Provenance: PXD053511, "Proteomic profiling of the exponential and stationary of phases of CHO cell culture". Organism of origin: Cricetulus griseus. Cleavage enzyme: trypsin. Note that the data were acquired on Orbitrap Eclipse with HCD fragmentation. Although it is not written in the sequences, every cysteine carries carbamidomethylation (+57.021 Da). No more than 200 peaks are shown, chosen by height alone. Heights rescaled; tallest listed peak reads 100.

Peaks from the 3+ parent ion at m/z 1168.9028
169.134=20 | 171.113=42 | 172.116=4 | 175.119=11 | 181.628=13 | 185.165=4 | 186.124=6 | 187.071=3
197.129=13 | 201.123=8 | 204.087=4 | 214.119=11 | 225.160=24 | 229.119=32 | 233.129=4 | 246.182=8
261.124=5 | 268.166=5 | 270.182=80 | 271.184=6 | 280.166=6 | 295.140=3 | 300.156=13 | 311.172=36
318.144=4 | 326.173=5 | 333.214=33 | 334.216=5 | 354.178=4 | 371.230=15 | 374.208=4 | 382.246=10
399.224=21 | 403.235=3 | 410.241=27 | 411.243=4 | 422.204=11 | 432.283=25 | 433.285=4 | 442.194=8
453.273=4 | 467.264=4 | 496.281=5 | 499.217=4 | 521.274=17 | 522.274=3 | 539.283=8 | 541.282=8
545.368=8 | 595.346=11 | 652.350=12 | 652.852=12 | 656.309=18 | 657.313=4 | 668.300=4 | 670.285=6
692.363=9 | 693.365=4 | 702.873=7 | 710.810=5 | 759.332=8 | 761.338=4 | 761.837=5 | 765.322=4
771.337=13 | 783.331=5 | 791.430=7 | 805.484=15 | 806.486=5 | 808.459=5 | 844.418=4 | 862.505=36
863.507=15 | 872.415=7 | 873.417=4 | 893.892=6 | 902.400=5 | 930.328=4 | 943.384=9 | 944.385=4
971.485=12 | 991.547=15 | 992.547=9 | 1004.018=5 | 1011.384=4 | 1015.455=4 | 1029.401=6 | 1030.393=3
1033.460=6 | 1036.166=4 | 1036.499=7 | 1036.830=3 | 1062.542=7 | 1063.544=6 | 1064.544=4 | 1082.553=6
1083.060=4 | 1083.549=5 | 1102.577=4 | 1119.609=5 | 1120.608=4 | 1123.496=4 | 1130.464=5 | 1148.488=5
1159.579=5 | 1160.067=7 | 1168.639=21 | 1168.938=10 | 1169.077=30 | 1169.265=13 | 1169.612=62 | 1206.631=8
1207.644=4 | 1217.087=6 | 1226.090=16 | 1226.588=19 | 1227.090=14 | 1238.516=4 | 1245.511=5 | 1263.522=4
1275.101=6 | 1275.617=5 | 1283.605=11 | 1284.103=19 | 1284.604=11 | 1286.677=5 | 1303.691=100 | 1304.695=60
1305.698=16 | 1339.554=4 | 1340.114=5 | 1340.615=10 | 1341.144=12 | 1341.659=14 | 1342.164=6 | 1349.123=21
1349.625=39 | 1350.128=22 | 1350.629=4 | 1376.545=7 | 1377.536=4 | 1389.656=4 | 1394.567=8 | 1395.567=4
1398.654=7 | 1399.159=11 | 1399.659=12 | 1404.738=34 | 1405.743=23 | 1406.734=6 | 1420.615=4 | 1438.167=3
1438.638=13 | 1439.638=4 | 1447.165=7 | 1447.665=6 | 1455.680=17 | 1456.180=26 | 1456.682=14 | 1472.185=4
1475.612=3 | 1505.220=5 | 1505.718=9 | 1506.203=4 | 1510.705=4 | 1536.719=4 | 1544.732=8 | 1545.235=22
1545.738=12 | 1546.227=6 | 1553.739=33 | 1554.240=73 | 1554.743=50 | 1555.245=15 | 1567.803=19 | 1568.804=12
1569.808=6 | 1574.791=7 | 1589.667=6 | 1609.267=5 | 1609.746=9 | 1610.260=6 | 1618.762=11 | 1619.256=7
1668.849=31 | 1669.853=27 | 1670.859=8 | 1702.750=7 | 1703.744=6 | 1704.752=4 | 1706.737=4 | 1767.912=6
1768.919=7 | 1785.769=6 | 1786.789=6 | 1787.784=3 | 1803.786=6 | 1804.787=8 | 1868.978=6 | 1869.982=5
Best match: GLVEPVNVMDN(+0.98)GDGTHTVTYTPSQEGPYIVSVK, probability 90%
Molecular formula: C153H238N38O54S
Precursor error: +2.8 ppm
Explained intensity: 70%
Bonds covered: 25 of 32
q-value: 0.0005
Precursor neutral mass: 3503.687 Da
Fragment assignments: y2 (246.182); y3 (333.214); y4 (432.283); y5 (545.368); y7 (805.484); y8 (862.505); y9 (991.547); y10 (1119.609); y11 (1206.631); y12 (1303.691); y12++ (652.350); y13 (1404.738); y13++ (702.873); y14 (1567.803); y15 (1668.849); y16 (1767.912); y17 (1868.978); y20++ (1082.553); y23++ (1226.090); y24++ (1283.605); y25++ (1349.123); y26++ (1398.654); y27++ (1455.680); y28++ (1505.220); y29++ (1553.739); b2 (171.113); b3 (270.182); b4 (399.224); b5 (496.281); b6 (595.346); b8 (808.459); y10-NH3 (1102.577); y12-NH3 (1286.677); y22-H2O++ (1159.579); y23-H2O++ (1217.087); y24-NH3++ (1275.101); y25-H2O++ (1340.114); y25-NH3++ (1340.615); y26-H2O++ (1389.656); y27-NH3++ (1447.165); y29-H2O++ (1544.732); y29-NH3++ (1545.235); y30-H2O++ (1609.267); y30-NH3++ (1609.746); b7-NH3 (692.363); b8-NH3 (791.430); a4 (371.230); internal-PV-CO (169.134); internal-VN-CO (186.124); internal-EG (187.071); internal-PV (197.129); internal-TV (201.123); internal-VN (214.119); internal-VE (229.119); internal-PY-CO (233.129); internal-PY (261.124); internal-PVN (311.172); internal-GPY (318.144); internal-VEP (326.173); internal-PYI (374.208); internal-PVNV (410.241); internal-PSQE (442.194); internal-PSQEG (499.217); internal-PVNVM (541.282); internal-PVNVMD (656.309); b2 isotope (172.116); b3 isotope (271.184); y3 isotope (334.216); internal-PVNV isotope (411.243); y4 isotope (433.285); y12++ isotope (652.852); internal-PVNVMD isotope (657.313); b7-NH3 isotope (693.365); y7 isotope (806.486); y8 isotope (863.507); y9 isotope (992.547); y20++ isotope (1083.060); y10 isotope (1120.608); y11 isotope (1207.644); y23++ isotope (1226.588); y23++ 2nd isotope (1227.090); y24++ isotope (1284.103); y24++ 2nd isotope (1284.604); y12 isotope (1304.695); y12 2nd isotope (1305.698); y25++ isotope (1349.625); y25++ 2nd isotope (1350.128); y25++ 3rd isotope (1350.629); y26++ isotope (1399.159); y26++ 2nd isotope (1399.659); y13 isotope (1405.743); y27-NH3++ isotope (1447.665); y27++ isotope (1456.180); y27++ 2nd isotope (1456.682); y28++ isotope (1505.718); y29-NH3++ isotope (1545.738); y29-NH3++ 2nd isotope (1546.227); y29++ isotope (1554.240); y29++ 2nd isotope (1554.743); y29++ 3rd isotope (1555.245); y14 isotope (1568.804); y14 2nd isotope (1569.808); y30-NH3++ isotope (1610.260); y15 isotope (1669.853); y15 2nd isotope (1670.859); y16 isotope (1768.919); y17 isotope (1869.982)